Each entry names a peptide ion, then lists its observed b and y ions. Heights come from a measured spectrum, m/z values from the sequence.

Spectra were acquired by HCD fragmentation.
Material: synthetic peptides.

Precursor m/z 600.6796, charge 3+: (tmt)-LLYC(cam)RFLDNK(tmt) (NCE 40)
> 343.254,509 = b1
> 376.276,260 = y1
> 456.338,629 = b2
> 468.270,210 = b5²⁺
> 490.319,999 = y2
> 511.303,40 = y6²⁺
> 541.805,30 = b6²⁺
> 591.319,30 = y7²⁺
> 598.347,50 = b7²⁺
> 605.346,559 = y3
> 619.402,529 = b3
> 655.860,659 = b8²⁺
> 672.850,80 = y8²⁺
> 712.882,60 = b9²⁺
> 718.430,300 = y4
> 729.392,180 = y9²⁺
> 779.432,150 = b4
> 865.498,270 = y5
> 935.533,10 = b5
> 1181.630,10 = y7
> 1310.713,40 = b8
> 1344.693,10 = y8
> 1424.756,20 = b9
> 1457.777,20 = y9

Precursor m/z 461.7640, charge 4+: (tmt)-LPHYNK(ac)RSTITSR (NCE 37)
> 175.119,170 = y1
> 262.151,40 = y2
> 289.187,220 = b3²⁺
> 343.254,999 = b1
> 363.199,170 = y3
> 394.231,20 = b7³⁺
> 423.230,20 = y10³⁺
> 427.740,30 = b5²⁺
> 440.307,330 = b2
> 456.924,30 = b9³⁺
> 468.916,30 = y11³⁺
> 476.283,110 = y4
> 495.788,110 = y8²⁺
> 501.267,80 = y12³⁺
> 512.792,20 = b6²⁺
> 552.810,450 = y9²⁺
> 577.366,190 = b3
> 634.341,899 = y10²⁺
> 664.362,110 = y6
> 684.883,30 = b9²⁺
> 702.871,120 = y11²⁺
> 740.429,20 = b4
> 751.397,40 = y12²⁺

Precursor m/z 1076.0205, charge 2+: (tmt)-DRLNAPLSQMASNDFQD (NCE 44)
> 134.045,263 = y1
> 262.103,168 = y2
> 345.197,463 = b1
> 501.298,421 = b2
> 548.819,494 = b8²⁺
> 612.849,999 = b9²⁺
> 614.382,126 = b3
> 678.369,252 = b10²⁺
> 713.887,74 = b11²⁺
> 728.425,421 = b4
> 799.462,221 = b5
> 814.425,42 = b13²⁺
> 871.938,42 = b14²⁺
> 896.515,63 = b6
> 1009.599,105 = b7
> 1096.631,210 = b8
> 1224.690,137 = b9
> 1355.730,21 = b10
> 1742.869,32 = b14

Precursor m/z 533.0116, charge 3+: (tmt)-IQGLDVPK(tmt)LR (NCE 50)
> 175.119,999 = y1
> 288.203,130 = y2
> 343.254,689 = b1
> 371.760,260 = y4²⁺
> 421.295,370 = y5²⁺
> 471.313,579 = b2
> 528.334,749 = b3
> 563.861,20 = y8²⁺
> 641.418,170 = b4
> 645.461,50 = y3
> 742.514,300 = y4
> 756.445,879 = b5
> 841.582,270 = y5
> 855.514,60 = b6
> 956.609,70 = y6
> 1126.715,50 = y8

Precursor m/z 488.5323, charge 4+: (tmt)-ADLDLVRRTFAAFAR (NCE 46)
> 175.119,529 = y1
> 246.156,130 = y2
> 301.207,150 = b1
> 390.238,10 = b8³⁺
> 393.224,230 = y3
> 398.900,10 = y10³⁺
> 416.234,999 = b2
> 423.921,10 = b9³⁺
> 436.595,230 = y11³⁺
> 464.262,320 = y4
> 470.262,50 = y8²⁺
> 472.944,10 = b10³⁺
> 496.623,30 = b11³⁺
> 506.803,40 = b7²⁺
> 512.632,80 = y13³⁺
> 520.302,40 = b12³⁺
> 529.318,200 = b3
> 535.299,240 = y5
> 548.312,10 = y9²⁺
> 635.377,10 = b9²⁺
> 644.345,599 = b4
> 682.367,110 = y6
> 744.430,20 = b11²⁺
> 757.429,110 = b5
> 783.415,80 = y7
> 856.498,30 = b6

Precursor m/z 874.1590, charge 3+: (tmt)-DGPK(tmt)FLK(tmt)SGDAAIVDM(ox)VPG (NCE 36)
> 173.092,999 = y2
> 272.160,40 = y3
> 345.197,180 = b1
> 402.219,20 = b2
> 428.768,10 = b4²⁺
> 502.302,10 = b5²⁺
> 558.845,10 = b6²⁺
> 737.473,60 = b7²⁺
> 780.990,20 = b8²⁺
> 809.500,20 = b9²⁺
> 856.529,10 = b4
> 867.014,280 = b10²⁺
> 902.532,110 = b11²⁺
> 938.051,340 = b12²⁺
> 994.593,170 = b13²⁺
> 1003.598,20 = b5
> 1044.127,60 = b14²⁺
> 1101.641,310 = b15²⁺
> 1116.682,10 = b6
> 1175.158,30 = b16²⁺

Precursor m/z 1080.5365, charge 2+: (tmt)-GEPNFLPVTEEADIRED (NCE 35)
> 287.192,110 = b1
> 416.234,599 = b2
> 419.188,60 = y3
> 513.287,30 = b3
> 532.273,999 = y4
> 627.330,160 = b4
> 647.299,30 = y5
> 718.337,80 = y6
> 774.398,370 = b5
> 847.379,90 = y7
> 887.482,410 = b6
> 949.497,50 = b15²⁺
> 976.422,20 = y8
> 1014.018,30 = b16²⁺
> 1077.469,60 = y9
> 1083.604,40 = b8
> 1184.651,20 = b9
> 1273.591,310 = y11
> 1386.675,60 = y12
> 1442.736,20 = b11
> 1533.743,20 = y13
> 1628.801,50 = b13
> 1744.839,90 = y15

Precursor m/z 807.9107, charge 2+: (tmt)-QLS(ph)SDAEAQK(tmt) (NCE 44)
> 358.229,999 = b1
> 376.276,490 = y1
> 471.313,180 = b2
> 504.334,210 = y2
> 575.371,270 = y3
> 704.414,100 = y4
> 775.451,190 = y5
> 977.510,20 = y7

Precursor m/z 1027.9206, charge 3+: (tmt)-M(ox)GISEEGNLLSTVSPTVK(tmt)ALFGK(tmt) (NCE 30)
> 376.276,150 = y1
> 377.206,160 = b1
> 433.297,330 = y2
> 434.227,60 = b2
> 547.311,290 = b3
> 561.376,200 = y6²⁺
> 580.366,330 = y3
> 610.910,100 = y7²⁺
> 634.343,70 = b4
> 693.450,200 = y4
> 709.960,999 = y9²⁺
> 753.476,799 = y10²⁺
> 763.386,170 = b5
> 764.487,320 = y5
> 803.011,210 = y11²⁺
> 853.534,250 = y12²⁺
> 892.428,180 = b6
> 897.050,400 = y13²⁺
> 949.450,90 = b7
> 953.593,290 = y14²⁺
> 1010.135,80 = y15²⁺
> 1063.493,320 = b8
> 1067.156,100 = y16²⁺
> 1095.667,300 = y17²⁺
> 1121.745,360 = y6
> 1159.638,240 = b18²⁺
> 1176.577,310 = b9
> 1195.156,200 = b19²⁺
> 1224.709,140 = y19²⁺
> 1251.698,240 = b20²⁺
> 1268.225,360 = y20²⁺
> 1289.661,210 = b10
> 1325.232,180 = b21²⁺
> 1353.278,210 = y22²⁺
> 1353.743,240 = b22²⁺
> 1376.693,90 = b11
> 1418.914,629 = y9
> 1477.741,70 = b12
> 1505.946,470 = y10
> 1576.809,110 = b13
> 1605.014,50 = y11
> 1663.841,120 = b14
> 1706.062,40 = y12
> 1793.094,70 = y13